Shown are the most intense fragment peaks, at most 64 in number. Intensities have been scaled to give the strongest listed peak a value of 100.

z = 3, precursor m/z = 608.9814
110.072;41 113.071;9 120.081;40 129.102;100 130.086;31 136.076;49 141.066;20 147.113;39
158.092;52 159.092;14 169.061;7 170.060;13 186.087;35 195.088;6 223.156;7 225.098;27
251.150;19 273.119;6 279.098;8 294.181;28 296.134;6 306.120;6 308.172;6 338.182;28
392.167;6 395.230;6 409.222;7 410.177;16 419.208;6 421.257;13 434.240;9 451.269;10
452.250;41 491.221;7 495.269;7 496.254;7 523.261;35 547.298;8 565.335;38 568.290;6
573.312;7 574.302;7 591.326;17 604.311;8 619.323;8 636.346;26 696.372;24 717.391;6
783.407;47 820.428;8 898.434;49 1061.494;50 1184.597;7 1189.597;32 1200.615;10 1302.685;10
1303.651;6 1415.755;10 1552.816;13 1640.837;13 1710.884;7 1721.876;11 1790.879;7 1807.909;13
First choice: NASHLLKYDSMLGTFK - 99%
Matched intensity: 81%
Cleavages seen: 15 of 15
Source protein: Glyceraldehyde-3-phosphate dehydrogenase (LOC100829538, A0A0Q3LKL4)
Protein's organism: Brachypodium distachyon
Matched peaks: 147.113 -> y_1 +K, 294.181 -> y_2 +F, 395.230 -> y_3 +T, 452.250 -> y_4 +G, 565.335 -> y_5 +L, 696.372 -> y_6 +M, 783.407 -> y_7 +S, 898.434 -> y_8 +D, 1061.494 -> y_9 +Y, 1189.597 -> y_10 +K, 1302.685 -> y_11 +L, 1415.755 -> y_12 +L, 1552.816 -> y_13 +H, 820.428 -> y_14++ +S, 1710.884 -> y_15 +A, 186.087 -> b_2 +NA, 273.119 -> b_3 +S, 410.177 -> b_4 +H, 523.261 -> b_5 +L, 636.346 -> b_6 +L, 129.102 -> y_1-H2O, 130.086 -> y_1-NH3, 434.240 -> y_4-H2O, 169.061 -> b_2-NH3, 392.167 -> b_4-H2O, 619.323 -> b_6-NH3, 158.092 -> a_2, 495.269 -> a_5, 223.156 -> internal HL-CO, 225.098 -> internal SH, 251.150 -> internal HL, 279.098 -> internal YD, 296.134 -> internal ASH, 338.182 -> internal SHL, 409.222 -> internal ASHL, 451.269 -> internal SHLL, 110.072 -> H immonium, 120.081 -> F immonium, 136.076 -> Y immonium

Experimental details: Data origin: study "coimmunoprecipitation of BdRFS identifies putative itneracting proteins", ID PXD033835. The sample comes from Brachypodium distachyon. Experimental condition: material: leaf; health: healthy; extract: co-immunoprecipitation eluate, in-gel trypsin digest. For digestion, trypsin was used. Measured on Q Exactive HF. Fragment m/z values are singly charged equivalents where a charge could be assigned, and as recorded otherwise.